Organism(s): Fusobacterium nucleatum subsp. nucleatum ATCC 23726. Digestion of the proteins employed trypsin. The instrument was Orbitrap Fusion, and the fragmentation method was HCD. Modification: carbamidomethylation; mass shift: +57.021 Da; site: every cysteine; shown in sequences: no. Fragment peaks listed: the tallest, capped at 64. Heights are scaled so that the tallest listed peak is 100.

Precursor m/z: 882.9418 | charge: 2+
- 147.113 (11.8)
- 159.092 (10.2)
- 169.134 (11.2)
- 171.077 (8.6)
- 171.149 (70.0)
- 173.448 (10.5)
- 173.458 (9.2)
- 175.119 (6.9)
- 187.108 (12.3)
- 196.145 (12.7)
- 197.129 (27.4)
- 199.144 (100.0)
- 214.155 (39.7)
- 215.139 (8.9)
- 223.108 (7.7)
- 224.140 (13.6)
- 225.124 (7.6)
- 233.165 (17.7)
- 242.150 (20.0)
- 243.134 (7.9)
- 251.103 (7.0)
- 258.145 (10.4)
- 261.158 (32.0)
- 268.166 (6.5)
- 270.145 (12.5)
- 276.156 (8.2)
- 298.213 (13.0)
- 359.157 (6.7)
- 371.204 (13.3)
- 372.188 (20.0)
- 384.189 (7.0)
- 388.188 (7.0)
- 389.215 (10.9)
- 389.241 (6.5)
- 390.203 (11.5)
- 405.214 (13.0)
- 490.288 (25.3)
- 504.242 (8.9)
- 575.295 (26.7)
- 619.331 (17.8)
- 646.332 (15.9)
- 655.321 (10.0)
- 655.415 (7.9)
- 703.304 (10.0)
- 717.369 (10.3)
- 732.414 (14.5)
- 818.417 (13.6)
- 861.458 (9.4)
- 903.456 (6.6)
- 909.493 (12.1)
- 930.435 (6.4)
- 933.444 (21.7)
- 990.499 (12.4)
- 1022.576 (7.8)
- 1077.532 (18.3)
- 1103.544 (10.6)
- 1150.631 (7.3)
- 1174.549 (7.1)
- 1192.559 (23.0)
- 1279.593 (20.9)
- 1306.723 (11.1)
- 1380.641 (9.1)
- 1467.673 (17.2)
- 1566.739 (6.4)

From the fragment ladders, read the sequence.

At charge 2+, a precursor m/z of 882.9418 gives a neutral mass of 1763.869 Da.

Beginning at water plus a proton (19.018), read the y ions from the C-terminus:
y1 147.113: +128.095 = K
y2 276.156: +129.043 = E
y3 389.241: +113.085 = L/I
y4 490.288: +101.047 = T
y5 619.331: +129.043 = E
y6 732.414: +113.083 = L/I
y7 861.458: +129.044 = E
y8 990.499: +129.041 = E
y9 1077.532: +87.033 = S
y10 1192.559: +115.027 = tentatively D
y11 1279.593: +87.034 = S
y12 1380.641: +101.048 = T
y13 1467.673: +87.032 = S
y14 1566.739: +99.066 = V
From the last y ion to the intact peptide (MH+): 198.14 = tentatively V + V

The b-ion series, read from the N-terminus, with a start of 1.007 (one proton):
b2 199.144: +198.137 = tentatively V + V
b3 298.213: +99.069 = V

Partial sequence: [gap 198.137]VSTS[gap 115.027]SEELETLEK. L stands for leucine or isoleucine, which have the same mass.

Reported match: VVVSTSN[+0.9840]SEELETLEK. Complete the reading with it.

198.137: VV, 198.137 by calculation
115.027: N[+0.9840], 115.027 by calculation
Total: 1763.868 Da calculated, 1763.869 Da from the precursor.

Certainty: very high
What each peak is: 147.113: y1, 276.156: y2, 389.241: y3, 490.288: y4, 619.331: y5, 732.414: y6, 861.458: y7, 990.499: y8, 1077.532: y9, 1192.559: y10, 1279.593: y11, 1380.641: y12, 1467.673: y13, 1566.739: y14, 199.144: b2, 298.213: b3, 258.145: y2-18, 1174.549: y10-18, 171.149: a2, 187.108: VS internal, 197.129: TL-18 internal, 215.139: TL internal, 225.124: EL-18 internal, 243.134: EL internal